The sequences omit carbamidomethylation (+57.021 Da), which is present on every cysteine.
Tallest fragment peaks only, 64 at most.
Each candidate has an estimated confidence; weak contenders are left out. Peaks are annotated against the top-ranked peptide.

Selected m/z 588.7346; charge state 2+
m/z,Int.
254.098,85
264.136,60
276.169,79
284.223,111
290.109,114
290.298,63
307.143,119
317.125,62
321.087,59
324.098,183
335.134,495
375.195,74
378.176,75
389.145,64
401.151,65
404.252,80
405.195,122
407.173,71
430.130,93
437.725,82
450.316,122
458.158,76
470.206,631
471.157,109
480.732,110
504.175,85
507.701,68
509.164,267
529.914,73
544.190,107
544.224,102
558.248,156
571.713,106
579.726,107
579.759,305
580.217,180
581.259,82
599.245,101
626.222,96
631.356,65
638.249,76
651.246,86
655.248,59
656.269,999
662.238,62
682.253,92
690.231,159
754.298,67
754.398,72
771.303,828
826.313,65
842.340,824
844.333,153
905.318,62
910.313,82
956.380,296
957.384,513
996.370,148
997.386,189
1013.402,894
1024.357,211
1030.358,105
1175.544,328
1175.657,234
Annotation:
  307.143 y2
  317.125 b3-H2O
  335.134 b3
  389.145 b4-NH3
  470.206 y3
  504.175 b5-NH3
  579.726 prec-H2O(2+)
  580.217 prec-NH3(2+)
  599.245 y4
  638.249 y5-H2O
  656.269 y5
  690.231 b7-NH3
  771.303 y6
  842.340 y7
  956.380 y8
  996.370 y9-NH3
  1013.402 y9
  1030.358 b9
Match: YGNADGEYCK
Certainty: 99%
Mods: only the fixed ones
Chemical formula: C49H69N13O19S
Calculated monoisotopic mass: 1175.4553 Da
Backbone bonds with an ion: 9 of 9
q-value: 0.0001
Protein: 72 kDa type IV collagenase (MMP2, P08253)
Location: 225-234
Taxon: Homo sapiens
Precursor neutral mass: 1175.455 Da

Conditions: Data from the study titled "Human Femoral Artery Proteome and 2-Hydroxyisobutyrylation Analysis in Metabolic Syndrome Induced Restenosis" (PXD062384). The sample under study is from Homo sapiens. Enzyme: trypsin. Instrument for these spectra: timsTOF Pro. Where isotope peaks gave a fragment's charge, it was converted to its singly charged m/z.